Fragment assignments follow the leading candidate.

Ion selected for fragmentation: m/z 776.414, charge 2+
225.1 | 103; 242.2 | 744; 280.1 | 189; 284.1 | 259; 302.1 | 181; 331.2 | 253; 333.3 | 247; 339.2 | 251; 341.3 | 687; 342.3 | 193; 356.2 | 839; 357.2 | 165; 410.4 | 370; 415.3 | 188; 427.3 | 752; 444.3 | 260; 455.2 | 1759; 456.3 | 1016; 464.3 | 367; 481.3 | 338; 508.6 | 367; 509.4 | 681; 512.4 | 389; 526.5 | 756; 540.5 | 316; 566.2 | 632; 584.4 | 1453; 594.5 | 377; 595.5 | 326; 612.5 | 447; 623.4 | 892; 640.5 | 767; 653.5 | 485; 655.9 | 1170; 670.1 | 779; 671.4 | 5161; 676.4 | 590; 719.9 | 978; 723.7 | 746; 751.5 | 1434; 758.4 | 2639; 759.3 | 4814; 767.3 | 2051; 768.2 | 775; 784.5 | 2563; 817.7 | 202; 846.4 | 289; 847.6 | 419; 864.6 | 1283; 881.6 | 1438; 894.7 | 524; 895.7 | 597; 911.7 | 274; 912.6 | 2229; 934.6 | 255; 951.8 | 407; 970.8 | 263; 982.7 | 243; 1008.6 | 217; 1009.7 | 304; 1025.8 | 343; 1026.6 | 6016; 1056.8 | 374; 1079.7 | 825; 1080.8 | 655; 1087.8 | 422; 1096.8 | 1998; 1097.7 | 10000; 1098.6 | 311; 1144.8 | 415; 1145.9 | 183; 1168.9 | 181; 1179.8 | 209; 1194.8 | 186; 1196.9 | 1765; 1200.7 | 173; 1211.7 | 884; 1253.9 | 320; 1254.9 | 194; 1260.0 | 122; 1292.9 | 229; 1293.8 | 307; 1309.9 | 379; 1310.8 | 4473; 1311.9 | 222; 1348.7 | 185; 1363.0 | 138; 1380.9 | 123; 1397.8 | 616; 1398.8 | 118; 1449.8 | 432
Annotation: b2 = 242.2; b3-NH3 = 339.2; y3 = 341.3; b3 = 356.2; b3 iso1 = 357.2; a4 = 427.3; b4 = 455.2; b5-NH3 = 509.4; b5 = 526.5; y5 = 584.4; a6 = 612.5; b6-NH3 = 623.4; b6 = 640.5; y12(2+) = 655.9; y6 = 671.4; y13(2+) = 719.9; b7-NH3 = 751.5; parent-H2O(2+) = 767.3; y7 = 784.5; b8-NH3 = 864.6; b8 = 881.6; y8 = 912.6; y9-H2O = 1008.6; y9-NH3 = 1009.7; y9 = 1026.6; b10-NH3 or y10-H2O = 1079.7; b10 = 1096.8; y10 = 1097.7; y10 iso1 = 1098.6; y11 = 1196.9; b11 = 1211.7; y12-NH3 = 1293.8; y12 = 1310.8; y12 iso1 = 1311.9; b13 = 1397.8; b13 iso1 = 1398.8
Candidate sequences: {"LQNVANQLSQDSVK(+8)": "99%"}
Modified residues: a heavy SILAC label on K14; Formula: C58[13C]6H110N18[15N]2O24; Matched intensity: 69%; Bond coverage: 12 of 13; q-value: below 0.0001; Protein: NAD-dependent epimerase/dehydratase (NWMN_2375, A0A0H3KAF8); Taxon: Staphylococcus aureus; Order not fixed by the main ion series: S12-V13

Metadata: The sample under study is from Staphylococcus aureus subsp. aureus str. Newman. The proteins underwent trypsin digestion. The fragment scans are low resolution (about ±0.5 m/z).